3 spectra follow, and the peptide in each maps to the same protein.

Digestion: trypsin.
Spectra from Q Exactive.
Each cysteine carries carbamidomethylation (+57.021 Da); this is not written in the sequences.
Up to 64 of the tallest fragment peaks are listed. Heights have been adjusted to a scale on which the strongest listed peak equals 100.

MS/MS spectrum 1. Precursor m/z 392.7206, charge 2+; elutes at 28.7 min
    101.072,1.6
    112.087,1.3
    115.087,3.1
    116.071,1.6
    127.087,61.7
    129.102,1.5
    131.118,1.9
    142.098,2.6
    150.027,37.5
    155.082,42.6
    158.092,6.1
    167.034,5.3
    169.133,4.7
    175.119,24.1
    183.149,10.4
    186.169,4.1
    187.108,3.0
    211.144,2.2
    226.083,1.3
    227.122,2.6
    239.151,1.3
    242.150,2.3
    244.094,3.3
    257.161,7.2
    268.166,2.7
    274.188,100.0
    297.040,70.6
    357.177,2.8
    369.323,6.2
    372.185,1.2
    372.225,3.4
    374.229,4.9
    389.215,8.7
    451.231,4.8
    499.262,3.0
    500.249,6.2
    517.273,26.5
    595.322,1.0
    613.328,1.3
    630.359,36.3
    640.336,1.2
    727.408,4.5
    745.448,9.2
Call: GPLQDVR
Probability: 99%
Matched peaks:
imm Q 101.072
imm R-17 112.087
a2 127.087
b2 155.082
y1-17 158.092
y1 175.119
internal-PL-28 183.149
internal-PL 211.144
internal-LQ 242.150
internal-QD 244.094
y2-17 257.161
b3 268.166
y2 274.188
internal-LQD 357.177
y3-17 372.185
y3 389.215
y4-18 499.262
y4-17 500.249
y4 517.273
y5-17 613.328
y5 630.359
y6 727.408

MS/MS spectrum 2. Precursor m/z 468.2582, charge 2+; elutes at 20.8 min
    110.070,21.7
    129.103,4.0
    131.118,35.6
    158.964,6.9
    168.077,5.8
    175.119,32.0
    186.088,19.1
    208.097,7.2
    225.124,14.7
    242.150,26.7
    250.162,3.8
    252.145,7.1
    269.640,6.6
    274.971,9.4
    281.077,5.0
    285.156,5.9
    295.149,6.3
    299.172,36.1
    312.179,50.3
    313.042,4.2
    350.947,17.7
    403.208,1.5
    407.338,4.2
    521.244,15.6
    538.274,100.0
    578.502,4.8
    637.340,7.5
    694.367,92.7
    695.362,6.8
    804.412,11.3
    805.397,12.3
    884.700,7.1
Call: IQGVPEHR
Probability: 99%
Matched peaks:
imm H 110.070
y1 175.119
internal-QG 186.088
b2-17 225.124
b2 242.150
y4^2 269.640
internal-QGV 285.156
y2-17 295.149
b3 299.172
y2 312.179
y4-17 521.244
y4 538.274
y5 637.340
y6 694.367
y7-18 804.412
y7-17 805.397

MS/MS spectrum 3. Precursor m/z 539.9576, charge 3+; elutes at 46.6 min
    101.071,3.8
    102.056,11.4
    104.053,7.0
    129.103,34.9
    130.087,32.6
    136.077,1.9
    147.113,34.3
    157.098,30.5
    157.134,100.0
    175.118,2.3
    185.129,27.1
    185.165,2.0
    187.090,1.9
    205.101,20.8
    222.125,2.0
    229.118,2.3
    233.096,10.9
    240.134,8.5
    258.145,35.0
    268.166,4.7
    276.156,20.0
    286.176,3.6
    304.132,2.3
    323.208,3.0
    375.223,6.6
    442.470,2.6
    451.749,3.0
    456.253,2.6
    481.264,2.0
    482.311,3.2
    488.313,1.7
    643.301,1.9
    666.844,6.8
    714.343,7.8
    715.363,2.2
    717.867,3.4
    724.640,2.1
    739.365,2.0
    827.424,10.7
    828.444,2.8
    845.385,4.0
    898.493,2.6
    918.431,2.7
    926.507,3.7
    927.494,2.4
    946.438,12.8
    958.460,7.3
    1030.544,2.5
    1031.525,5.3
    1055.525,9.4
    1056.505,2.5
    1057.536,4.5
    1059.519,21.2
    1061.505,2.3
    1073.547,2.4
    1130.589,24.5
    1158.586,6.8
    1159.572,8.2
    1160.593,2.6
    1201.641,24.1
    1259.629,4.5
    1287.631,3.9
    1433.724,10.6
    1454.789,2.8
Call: ALTMALDREELVEK
Probability: 99%
Matched peaks:
imm E 102.056
imm M 104.053
y1-18 129.103
y1-17 130.087
y1 147.113
a2 157.134
b2 185.129
internal-TM-28 205.101
internal-LD 229.118
internal-TM 233.096
y2-18 258.145
b3-18 268.166
y2 276.156
b3 286.176
internal-TMA 304.132
y3 375.223
y7^2 451.749
internal-ALDR 456.253
y4 488.313
y11^2 666.844
y9 1130.589
y10 1201.641
y12 1433.724

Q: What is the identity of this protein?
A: Solute-binding protein family 5 domain-containing protein (HMPREF9195_01266, A0AA87NS15, Treponema medium).

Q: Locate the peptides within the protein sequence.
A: IQGVPEHR (56-63), GPLQDVR (304-310), ALTMALDREELVEK (314-327).

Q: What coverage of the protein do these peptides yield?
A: The protein has 533 residues and they cover 29 of them (5%).